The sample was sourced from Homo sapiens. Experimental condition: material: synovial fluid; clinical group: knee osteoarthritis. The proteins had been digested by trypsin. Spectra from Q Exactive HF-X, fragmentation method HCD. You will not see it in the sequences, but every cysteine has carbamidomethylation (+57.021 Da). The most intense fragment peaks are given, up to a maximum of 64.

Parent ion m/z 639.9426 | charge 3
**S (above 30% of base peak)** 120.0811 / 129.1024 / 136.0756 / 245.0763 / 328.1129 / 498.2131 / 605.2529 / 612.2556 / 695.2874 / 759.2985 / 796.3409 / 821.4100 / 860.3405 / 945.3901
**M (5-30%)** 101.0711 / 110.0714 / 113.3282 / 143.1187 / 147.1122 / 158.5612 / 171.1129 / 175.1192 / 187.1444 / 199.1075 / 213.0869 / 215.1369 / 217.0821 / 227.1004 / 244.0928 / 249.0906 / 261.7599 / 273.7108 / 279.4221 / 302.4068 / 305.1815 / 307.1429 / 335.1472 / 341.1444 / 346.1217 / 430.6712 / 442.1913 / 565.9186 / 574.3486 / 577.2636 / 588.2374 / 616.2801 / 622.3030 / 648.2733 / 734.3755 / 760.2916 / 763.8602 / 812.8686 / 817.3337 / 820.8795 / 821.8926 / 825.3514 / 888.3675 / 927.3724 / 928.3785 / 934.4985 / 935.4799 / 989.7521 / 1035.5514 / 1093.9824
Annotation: 175.12 y1 +R | 335.15 y2 +C | 498.21 y3 +Y | 612.26 y4 +N | 759.30 y5 +M(+15.99) | 860.34 y6 +T | 430.67 y6++ | 199.11 b2 +TP | 442.19 b4 +EN | 605.25 b5 +Y | 817.33 b7 +PN(+0.98) | 888.37 b8 +A | 945.39 b9 +G | 695.29 y5-CH4SO | 796.34 y6-CH4SO | 648.27 y11-H2O++ | 588.24 b5-NH3 | 927.37 b9-H2O | 928.38 b9-NH3 | 171.11 a2 | 577.26 a5 | 244.09 internal N(+0.98)AG | 341.14 internal PEN | 136.08 imm Y
Call: TPENYPN(+0.98)AGLTM(+15.99)NYCR
Reliability: 95%
Could also be: none
PTMs: deamidation on N7 and oxidation on M12
Formula: C80H120N22O29S2
Calculated monoisotopic mass: 1916.8033 Da
Precursor error: +1.4 ppm
Matched intensity: 46%
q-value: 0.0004
Organism: Homo sapiens